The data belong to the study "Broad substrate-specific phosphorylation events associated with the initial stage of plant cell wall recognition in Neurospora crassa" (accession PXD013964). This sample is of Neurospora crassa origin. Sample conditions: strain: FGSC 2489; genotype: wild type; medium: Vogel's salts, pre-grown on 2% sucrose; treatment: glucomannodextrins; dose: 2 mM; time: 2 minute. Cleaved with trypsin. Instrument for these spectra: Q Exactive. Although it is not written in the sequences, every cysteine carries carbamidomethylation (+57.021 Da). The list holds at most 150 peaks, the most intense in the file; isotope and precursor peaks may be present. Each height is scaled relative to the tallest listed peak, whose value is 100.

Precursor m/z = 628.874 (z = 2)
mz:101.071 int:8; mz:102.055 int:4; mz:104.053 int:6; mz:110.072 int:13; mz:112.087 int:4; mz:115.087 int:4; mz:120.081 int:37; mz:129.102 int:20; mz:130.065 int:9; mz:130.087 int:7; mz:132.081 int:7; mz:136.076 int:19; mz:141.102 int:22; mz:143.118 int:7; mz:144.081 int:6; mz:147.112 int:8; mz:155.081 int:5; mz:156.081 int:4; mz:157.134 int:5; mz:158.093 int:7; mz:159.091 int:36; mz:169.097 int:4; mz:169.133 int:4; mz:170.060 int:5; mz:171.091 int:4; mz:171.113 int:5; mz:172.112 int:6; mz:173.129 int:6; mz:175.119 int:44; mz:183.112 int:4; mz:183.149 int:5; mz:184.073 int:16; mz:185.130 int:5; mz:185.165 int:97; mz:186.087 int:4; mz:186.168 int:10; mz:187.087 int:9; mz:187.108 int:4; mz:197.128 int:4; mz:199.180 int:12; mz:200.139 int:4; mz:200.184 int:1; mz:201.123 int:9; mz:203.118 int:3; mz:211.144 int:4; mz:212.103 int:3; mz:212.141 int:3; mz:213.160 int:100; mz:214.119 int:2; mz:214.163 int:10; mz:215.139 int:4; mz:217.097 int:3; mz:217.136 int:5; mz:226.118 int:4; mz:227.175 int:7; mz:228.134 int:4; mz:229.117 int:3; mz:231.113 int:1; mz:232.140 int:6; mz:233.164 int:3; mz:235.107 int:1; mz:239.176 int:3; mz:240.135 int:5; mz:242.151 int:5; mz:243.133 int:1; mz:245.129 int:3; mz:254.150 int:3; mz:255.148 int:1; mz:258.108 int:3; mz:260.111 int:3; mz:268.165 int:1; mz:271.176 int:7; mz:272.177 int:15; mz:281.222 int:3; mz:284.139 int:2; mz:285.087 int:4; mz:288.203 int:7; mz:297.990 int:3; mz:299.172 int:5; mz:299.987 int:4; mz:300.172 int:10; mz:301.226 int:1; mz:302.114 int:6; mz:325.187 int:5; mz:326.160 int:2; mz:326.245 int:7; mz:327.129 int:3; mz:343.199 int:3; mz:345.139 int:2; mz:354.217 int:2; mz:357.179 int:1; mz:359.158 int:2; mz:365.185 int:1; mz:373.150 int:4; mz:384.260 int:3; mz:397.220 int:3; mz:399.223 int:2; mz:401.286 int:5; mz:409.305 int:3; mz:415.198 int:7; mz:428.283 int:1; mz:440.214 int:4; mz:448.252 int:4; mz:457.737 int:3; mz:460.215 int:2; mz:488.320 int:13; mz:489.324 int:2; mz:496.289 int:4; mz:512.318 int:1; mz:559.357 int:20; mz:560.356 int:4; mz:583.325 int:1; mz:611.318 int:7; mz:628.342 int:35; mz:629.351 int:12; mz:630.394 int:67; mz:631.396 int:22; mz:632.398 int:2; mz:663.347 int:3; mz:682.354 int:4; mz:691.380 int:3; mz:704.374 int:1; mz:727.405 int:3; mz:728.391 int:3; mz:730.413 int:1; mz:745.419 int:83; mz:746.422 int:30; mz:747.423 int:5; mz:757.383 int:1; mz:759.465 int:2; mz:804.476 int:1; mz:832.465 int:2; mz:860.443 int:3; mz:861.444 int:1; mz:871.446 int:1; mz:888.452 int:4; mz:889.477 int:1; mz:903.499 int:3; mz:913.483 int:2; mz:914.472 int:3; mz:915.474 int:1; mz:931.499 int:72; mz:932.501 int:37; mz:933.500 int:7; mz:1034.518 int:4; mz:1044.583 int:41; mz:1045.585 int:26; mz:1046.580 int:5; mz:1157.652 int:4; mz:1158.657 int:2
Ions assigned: 175.119 [y1]; 288.203 [y2]; 401.286 [y3]; 488.320 [y4]; 559.357 [y5]; 745.419 [y7]; 931.499 [y8]; 1044.583 [y9]; 213.160 [b2]; 326.245 [b3]; 512.318 [b4]; 158.093 [y1-NH3]; 271.176 [y2-NH3]; 384.260 [y3-NH3]; 727.405 [y7-H2O]; 728.391 [y7-NH3]; 913.483 [y8-H2O]; 914.472 [y8-NH3]; 457.737 [y8-NH3++]; 185.165 [a2]; 173.129 [internal SL-CO]; 183.112 [internal SL-H2O]; 199.180 [internal LL-CO]; 201.123 [internal SL]; 227.175 [internal LL]; 258.108 [internal DAA]; 272.177 [internal LW-CO]; 300.172 [internal LW]; 302.114 [internal WD]; 343.199 [internal AASL]; 345.139 [internal DAAS]; 373.150 [internal WDA]; 415.198 [internal LWD]; 112.087 [immonium R-NH3]; 159.091 [immonium W]; 186.168 [a2 iso1]; 200.184 [internal LL-CO iso1]; 214.163 [b2 iso1]; 489.324 [y4 iso1]; 560.356 [y5 iso1]; 746.422 [y7 iso1]; 747.423 [y7 iso2]; 915.474 [y8-NH3 iso1]; 932.501 [y8 iso1]; 933.500 [y8 iso2]; 1045.585 [y9 iso1]; 1046.580 [y9 iso2]
Assignment: VLLWDAASLLR
Est. probability: 99%
Modifications: none | Monoisotopic mass: 1255.7289 Da | Intensity explained: 57% | Backbone bonds with an ion: 8 of 10 | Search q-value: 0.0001 | Protein match: Peroxin-7 (pex7, Q1K8F8) | Residues: 353-363 | Organism: Neurospora crassa | Measured neutral mass: 1255.733 Da | Stretches of unproven order: V1-L2, D5-A6